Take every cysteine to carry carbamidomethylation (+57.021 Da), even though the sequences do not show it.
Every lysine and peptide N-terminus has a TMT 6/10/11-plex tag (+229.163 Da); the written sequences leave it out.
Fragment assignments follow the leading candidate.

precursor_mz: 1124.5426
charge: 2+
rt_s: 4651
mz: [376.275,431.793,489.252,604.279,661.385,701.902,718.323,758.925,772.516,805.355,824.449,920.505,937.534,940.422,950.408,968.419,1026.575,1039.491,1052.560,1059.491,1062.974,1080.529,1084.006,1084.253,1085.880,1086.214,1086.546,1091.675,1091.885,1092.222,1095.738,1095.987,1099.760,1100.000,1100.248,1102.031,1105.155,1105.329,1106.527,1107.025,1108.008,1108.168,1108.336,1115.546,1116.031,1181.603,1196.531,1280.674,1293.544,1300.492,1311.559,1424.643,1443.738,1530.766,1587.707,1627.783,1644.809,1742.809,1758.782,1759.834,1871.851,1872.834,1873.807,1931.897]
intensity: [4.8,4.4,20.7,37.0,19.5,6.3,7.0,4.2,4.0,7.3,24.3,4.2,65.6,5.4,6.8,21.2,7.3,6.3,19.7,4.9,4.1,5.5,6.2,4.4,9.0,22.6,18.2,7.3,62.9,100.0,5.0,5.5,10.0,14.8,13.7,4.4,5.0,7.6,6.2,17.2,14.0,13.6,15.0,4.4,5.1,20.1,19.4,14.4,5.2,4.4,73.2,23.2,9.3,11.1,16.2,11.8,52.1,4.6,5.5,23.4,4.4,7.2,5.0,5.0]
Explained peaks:
376.275 → y1
661.385 → y4
824.449 → y5
937.534 → y6
1052.560 → y7
1181.603 → y8
1280.674 → y9
1443.738 → y10
1530.766 → y11
1644.809 → y12
1759.834 → y13
1931.897 → y15
489.252 → b3
604.279 → b4
718.323 → b5
805.355 → b6
968.419 → b7
1196.531 → b9
1311.559 → b10
1424.643 → b11
1587.707 → b12
1758.782 → b14
920.505 → y6-NH3
1627.783 → y12-NH3
1742.809 → y13-NH3
950.408 → b7-H2O
1293.544 → b10-H2O
940.422 → a7
1115.546 → parent-H2O^2
1116.031 → parent-NH3^2
Putative peptide: SGDDNSYVEDIYGNNK
Probability: 99%
Modified residues: only the fixed ones
Theoretical neutral mass: 2247.0697 Da
Matched intensity: 56%
Protein match: Ribosome quality control complex subunit 2 (PF3D7_1202600, A0A144A0J9)
Residues: 1889-1904
Neutral mass: 2247.071 Da

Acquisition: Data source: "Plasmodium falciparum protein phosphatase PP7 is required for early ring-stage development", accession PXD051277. This sample is of Plasmodium falciparum 3D7 origin. The peptides result from digestion with trypsin. The fragmentation method was CID, and the measurements were made on Orbitrap Eclipse.